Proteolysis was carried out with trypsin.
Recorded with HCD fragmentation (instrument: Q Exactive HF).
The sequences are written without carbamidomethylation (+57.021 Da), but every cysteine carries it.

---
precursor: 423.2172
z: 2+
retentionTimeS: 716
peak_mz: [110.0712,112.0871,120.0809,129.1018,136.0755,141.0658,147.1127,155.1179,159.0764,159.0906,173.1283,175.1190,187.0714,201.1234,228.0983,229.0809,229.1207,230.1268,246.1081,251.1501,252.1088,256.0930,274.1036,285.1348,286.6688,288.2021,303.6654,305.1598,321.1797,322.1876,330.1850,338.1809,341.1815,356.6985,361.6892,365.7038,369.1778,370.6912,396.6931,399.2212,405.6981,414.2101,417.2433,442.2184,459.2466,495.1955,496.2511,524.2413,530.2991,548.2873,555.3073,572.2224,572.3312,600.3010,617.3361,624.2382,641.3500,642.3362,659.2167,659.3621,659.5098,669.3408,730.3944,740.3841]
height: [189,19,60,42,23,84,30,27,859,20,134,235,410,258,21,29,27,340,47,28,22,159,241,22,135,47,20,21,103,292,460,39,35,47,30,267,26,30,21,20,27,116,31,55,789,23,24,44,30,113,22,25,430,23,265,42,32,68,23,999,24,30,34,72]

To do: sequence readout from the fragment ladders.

The precursor sits at m/z 423.2172 with charge 2+, so the neutral mass is 844.420 Da.

Take water plus a proton (19.018) as the start and read the y series from the C-terminus:
y1 175.1190: +156.1012 = R
y2 322.1876: +147.0686 = F
y3 459.2466: +137.0590 = H
y4 572.3312: +113.0846 = L/I
y5 659.3621: +87.0309 = S
y6 730.3944: +71.0323 = A
Remainder from the last y ion to MH+: 115.03 = D

Reading from the N-terminal end, the b series starts at a proton (1.007):
b 187.0714: +186.0641 = a gap, perhaps W, or A + D, or E + G
b 274.1036: +87.0322 = S
b 524.2413: +250.1377 = a gap, perhaps H + L/I
Difference between MH+ less water and the last b ion: 303.18 = a gap, perhaps F + R

Match: DASLHFR, calculated mass 844.419 Da. The mass differences alone cannot distinguish L from I.

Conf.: 99%
Peaks accounted for:
imm. H: 110.0712
imm. R-NH3: 112.0871
imm. F: 120.0809
a2: 159.0764
internal SL-CO: 173.1283
y1: 175.1190
b2: 187.0714
internal SL: 201.1234
a3: 246.1081
internal LH: 251.1501
b3-H2O: 256.0930
b3: 274.1036
internal HF: 285.1348
y4++: 286.6688
y2-NH3: 305.1598
y5-H2O++: 321.1797
y2: 322.1876
y5++: 330.1850
internal SLH: 338.1809
y6-H2O++: 356.6985
y6++: 365.7038
b4-H2O: 369.1778
precursor-H2O++: 414.2101
y3-NH3: 442.2184
y3: 459.2466
a5: 496.2511
b5: 524.2413
y4-NH3: 555.3073
y4: 572.3312
y5-H2O: 641.3500
y5-NH3: 642.3362
y5: 659.3621
y6: 730.3944